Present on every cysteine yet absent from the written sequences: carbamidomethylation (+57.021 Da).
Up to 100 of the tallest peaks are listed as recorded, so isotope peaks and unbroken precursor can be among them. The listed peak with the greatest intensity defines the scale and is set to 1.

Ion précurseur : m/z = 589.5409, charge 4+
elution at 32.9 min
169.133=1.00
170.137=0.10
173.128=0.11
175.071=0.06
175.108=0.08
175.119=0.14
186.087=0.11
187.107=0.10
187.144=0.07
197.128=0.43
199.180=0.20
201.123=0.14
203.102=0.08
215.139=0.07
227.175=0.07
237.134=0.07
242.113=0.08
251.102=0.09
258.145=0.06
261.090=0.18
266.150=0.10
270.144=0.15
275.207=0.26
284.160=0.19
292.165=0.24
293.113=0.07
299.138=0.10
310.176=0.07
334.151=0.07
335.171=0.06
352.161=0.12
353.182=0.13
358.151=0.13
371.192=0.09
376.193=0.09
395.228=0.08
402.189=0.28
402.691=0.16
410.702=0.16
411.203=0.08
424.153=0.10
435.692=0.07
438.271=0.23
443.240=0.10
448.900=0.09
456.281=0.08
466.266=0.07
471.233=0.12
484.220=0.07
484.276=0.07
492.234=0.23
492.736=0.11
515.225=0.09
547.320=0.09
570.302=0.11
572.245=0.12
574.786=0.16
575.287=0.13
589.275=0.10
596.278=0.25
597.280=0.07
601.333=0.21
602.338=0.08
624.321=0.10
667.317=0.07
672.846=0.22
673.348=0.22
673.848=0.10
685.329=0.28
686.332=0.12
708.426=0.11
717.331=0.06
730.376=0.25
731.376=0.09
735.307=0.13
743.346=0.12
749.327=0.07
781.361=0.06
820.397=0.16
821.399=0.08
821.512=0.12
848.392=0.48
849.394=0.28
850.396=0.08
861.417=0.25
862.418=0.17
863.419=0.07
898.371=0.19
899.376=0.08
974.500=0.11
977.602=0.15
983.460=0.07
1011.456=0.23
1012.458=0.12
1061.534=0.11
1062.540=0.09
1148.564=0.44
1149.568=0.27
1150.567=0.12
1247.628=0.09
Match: LGYHVDYYPVSSLMEYYKK, almost certain
Share of listed intensity explained: 49%; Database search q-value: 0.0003; Observed mass: 2354.134 Da; Residues whose order the peaks leave open: L1-H4
Explained peaks:
int. PVS-H2O	266.150
y2	275.207
int. PVS	284.160
int. HVD	352.161
int. GYH	358.151
int. PVSS	371.192
int. MEY	424.153
y3	438.271
a4	443.240
y11+++	448.900
b4	471.233
int. PVSSL	484.276
int. YHVD	515.225
b5	570.302
y9++	574.786
y9++ isotope	575.287
y4	601.333
y4 isotope	602.338
y10++	624.321
b6-H2O	667.317
y11++	672.846
y11++ isotope	673.348
y11++ 2nd isotope	673.848
b6	685.329
b6 isotope	686.332
y5	730.376
y5 isotope	731.376
a7	820.397
a7 isotope	821.399
b7	848.392
b7 isotope	849.394
b7 2nd isotope	850.396
y6	861.417
y6 isotope	862.418
y6 2nd isotope	863.419
y7	974.500
a8	983.460
b8	1011.456
b8 isotope	1012.458
y8	1061.534
y8 isotope	1062.540
y9	1148.564
y9 isotope	1149.568
y9 2nd isotope	1150.567
y10	1247.628

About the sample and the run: The protease used was trypsin. Acquisition: HCD on Q Exactive.